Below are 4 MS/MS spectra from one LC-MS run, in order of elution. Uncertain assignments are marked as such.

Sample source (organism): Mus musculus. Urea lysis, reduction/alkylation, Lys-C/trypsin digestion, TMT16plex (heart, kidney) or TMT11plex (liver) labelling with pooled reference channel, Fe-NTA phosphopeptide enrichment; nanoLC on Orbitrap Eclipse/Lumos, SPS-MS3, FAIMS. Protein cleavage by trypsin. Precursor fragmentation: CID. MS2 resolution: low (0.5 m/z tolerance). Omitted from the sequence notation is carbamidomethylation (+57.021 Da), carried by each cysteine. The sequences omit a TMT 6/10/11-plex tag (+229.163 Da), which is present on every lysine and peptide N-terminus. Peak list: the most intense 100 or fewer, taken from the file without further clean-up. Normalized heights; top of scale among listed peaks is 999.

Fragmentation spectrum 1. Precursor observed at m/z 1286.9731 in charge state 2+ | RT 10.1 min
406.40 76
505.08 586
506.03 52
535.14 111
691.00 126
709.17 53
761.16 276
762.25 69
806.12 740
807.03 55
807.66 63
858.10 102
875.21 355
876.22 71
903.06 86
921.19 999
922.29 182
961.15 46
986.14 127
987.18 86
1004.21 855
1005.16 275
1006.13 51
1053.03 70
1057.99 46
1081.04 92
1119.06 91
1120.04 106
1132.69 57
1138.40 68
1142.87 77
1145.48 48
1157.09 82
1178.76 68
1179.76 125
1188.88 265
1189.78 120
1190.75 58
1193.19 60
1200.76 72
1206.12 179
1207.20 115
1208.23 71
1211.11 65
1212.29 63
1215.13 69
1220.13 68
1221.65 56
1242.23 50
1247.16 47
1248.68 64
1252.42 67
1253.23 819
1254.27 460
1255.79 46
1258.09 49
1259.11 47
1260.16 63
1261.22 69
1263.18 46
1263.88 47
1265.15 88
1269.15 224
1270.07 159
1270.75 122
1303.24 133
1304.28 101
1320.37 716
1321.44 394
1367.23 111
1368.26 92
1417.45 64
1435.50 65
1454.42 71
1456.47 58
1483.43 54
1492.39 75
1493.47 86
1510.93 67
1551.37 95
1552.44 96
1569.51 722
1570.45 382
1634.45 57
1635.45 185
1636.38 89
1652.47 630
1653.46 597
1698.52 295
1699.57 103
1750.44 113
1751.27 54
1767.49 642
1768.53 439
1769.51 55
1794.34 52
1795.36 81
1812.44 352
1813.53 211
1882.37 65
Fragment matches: y_4 535.14, y_6 +PE 761.16, y_7 +N 875.21, y_8 +E 1004.21, y_11 +NSD 1320.37, y_12 +D 1435.50, y_13 +G 1492.39, y_14 +C 1652.47, y_15 +D 1767.49, y_16 +D 1882.37, b_2 +CD 505.08, b_4 +GE 691.00, b_5 +D 806.12, b_6 +D 921.19, b_8 +CG 1138.40, b_9 +D 1253.23, b_10 +N 1367.23, b_11 +S 1454.42, b_12 +D 1569.51, b_13 +E 1698.52, b_14 +N 1812.44, y_7-NH3 858.10, y_11-NH3 1303.24, y_12-H2O 1417.45, y_12-H2O 2+ 709.17, y_14-H2O 1634.45, y_14-NH3 1635.45, y_15-NH3 1750.44, b_6-H2O 903.06, b_12-H2O 1551.37, b_14-NH3 1795.36, b_2 isotope 506.03, y_6 isotope 762.25, b_5 isotope 807.03, y_7 isotope 876.22, b_6 isotope 922.29, y_8 isotope 1005.16, b_9 isotope 1254.27, y_11-NH3 isotope 1304.28, y_11 isotope 1321.44, b_10 isotope 1368.26, y_13 isotope 1493.47, b_12-H2O isotope 1552.44, b_12 isotope 1570.45, y_14-NH3 isotope 1636.38, y_14 isotope 1653.46, b_13 isotope 1699.57, y_15-NH3 isotope 1751.27, y_15 isotope 1768.53, b_14 isotope 1813.53
First choice: CDGEDDCGDNSDENPEECAR (prob. 99%)
Modified residues: only the fixed ones | Molecular formula: C92[13C]4H146N29[15N]O47S3 | Calculated monoisotopic mass: 2571.9223 Da | Intensity explained: 77%

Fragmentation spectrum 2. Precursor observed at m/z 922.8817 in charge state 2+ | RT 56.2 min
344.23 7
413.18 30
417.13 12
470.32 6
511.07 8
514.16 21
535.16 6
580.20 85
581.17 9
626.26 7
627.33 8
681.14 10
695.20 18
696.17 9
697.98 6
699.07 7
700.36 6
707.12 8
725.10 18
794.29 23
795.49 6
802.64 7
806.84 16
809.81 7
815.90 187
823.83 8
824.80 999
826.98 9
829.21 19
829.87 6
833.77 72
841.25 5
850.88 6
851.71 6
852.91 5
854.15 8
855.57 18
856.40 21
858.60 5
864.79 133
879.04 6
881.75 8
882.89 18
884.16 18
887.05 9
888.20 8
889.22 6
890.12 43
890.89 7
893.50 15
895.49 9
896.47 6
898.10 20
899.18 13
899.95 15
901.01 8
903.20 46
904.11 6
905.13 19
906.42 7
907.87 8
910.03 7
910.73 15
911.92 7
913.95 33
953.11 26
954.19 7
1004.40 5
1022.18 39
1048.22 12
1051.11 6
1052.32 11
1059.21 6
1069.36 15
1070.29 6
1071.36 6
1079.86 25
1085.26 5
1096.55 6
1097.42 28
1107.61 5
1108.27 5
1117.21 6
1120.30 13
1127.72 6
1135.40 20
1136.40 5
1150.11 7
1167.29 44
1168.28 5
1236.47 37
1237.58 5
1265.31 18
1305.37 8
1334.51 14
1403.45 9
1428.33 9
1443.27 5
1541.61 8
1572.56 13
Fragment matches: y_4 580.20, y_7 +EED 953.11, y_8-H3PO4 1022.18, y_10-H3PO4 1236.47, b_2-H3PO4 413.18, b_3-H3PO4 514.16, b_5-H3PO4 794.29, b_8-H3PO4 1167.29, precursor-H2O 2+ 913.95, y_4 isotope 581.17, b_5-H3PO4 isotope 795.49, y_7 isotope 954.19, b_8-H3PO4 isotope 1168.28, y_10-H3PO4 isotope 1237.58
First choice: NS(ph)TLS(ph)EEDYIER (prob. 95%)
Modified residues: phosphorylation on S2 and phosphorylation on S5 | Molecular formula: C68[13C]4H116N17[15N]O34P2 | Calculated monoisotopic mass: 1843.7481 Da | Intensity explained: 14%

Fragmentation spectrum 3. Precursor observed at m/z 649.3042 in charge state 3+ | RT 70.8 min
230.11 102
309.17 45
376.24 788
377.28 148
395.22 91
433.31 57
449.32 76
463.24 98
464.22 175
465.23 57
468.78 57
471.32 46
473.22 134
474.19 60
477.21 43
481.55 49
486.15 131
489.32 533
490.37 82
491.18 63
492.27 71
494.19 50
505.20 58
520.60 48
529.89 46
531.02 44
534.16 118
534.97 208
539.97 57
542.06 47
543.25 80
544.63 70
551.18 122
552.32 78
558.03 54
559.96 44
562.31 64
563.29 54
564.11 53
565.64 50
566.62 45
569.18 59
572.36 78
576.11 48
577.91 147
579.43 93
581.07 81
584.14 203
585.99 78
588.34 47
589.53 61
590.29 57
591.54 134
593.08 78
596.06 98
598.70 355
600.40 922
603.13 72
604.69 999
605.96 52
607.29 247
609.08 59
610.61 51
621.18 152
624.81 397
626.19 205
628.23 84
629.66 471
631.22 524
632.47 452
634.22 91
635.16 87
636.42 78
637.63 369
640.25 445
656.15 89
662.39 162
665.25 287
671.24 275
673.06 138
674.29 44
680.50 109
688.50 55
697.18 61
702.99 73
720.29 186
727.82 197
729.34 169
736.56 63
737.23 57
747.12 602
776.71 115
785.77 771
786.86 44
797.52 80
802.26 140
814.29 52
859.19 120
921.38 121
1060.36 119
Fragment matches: y_1 +K 376.24, y_2 +L 489.32, y_9 2+ 637.63, b_4 802.26, b_5 +G 859.19, b_9 2+ 665.25, b_10 2+ +Q 729.34, b_11 2+ +L 785.77, y_9-H3PO4 2+ 588.34, b_10-H3PO4 2+ 680.50, b_10-H2O 2+ 720.29, y_1 isotope 377.28, y_2 isotope 490.37
First choice: SY(ph)LEGS(ph)SDTQLK (prob. 40%); or SY(ph)LEGSS(ph)DTQLK (prob. 40%); or S(ph)YLEGS(ph)SDTQLK (prob. 5%)

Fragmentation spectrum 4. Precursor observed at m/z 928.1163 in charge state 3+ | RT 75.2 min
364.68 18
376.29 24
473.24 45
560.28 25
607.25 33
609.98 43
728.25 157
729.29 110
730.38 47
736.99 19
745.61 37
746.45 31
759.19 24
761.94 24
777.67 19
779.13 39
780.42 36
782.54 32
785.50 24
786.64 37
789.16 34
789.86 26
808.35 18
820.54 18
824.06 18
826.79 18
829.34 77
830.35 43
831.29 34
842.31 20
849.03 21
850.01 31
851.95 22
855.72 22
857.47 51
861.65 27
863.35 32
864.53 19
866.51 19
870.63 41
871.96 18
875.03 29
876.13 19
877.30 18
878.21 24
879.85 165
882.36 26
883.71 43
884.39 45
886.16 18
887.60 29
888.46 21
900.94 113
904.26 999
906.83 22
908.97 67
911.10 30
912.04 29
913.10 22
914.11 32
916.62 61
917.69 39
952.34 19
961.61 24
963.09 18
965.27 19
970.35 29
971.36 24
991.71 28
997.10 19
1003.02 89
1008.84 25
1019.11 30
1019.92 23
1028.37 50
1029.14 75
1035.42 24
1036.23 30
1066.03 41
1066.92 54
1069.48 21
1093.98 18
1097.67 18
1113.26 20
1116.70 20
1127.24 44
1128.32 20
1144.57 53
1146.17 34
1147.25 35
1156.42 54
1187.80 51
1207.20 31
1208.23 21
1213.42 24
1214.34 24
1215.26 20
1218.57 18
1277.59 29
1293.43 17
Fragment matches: y_1 +K 376.29, y_2 +P 473.24, y_3 +S 560.28, y_5 +PA 728.25, y_6 +T 829.34, b_9 1213.42, y_6 isotope 830.35
First choice: YTPTSPSYSPSS(ph)PEYTPASPK (prob. 50%); or YTPTSPSYSPS(ph)SPEYTPASPK (prob. 10%); or YTPTSPSYS(ph)PSSPEYTPASPK (prob. 10%); or YTPTS(ph)PSYSPSSPEYTPASPK (prob. 10%)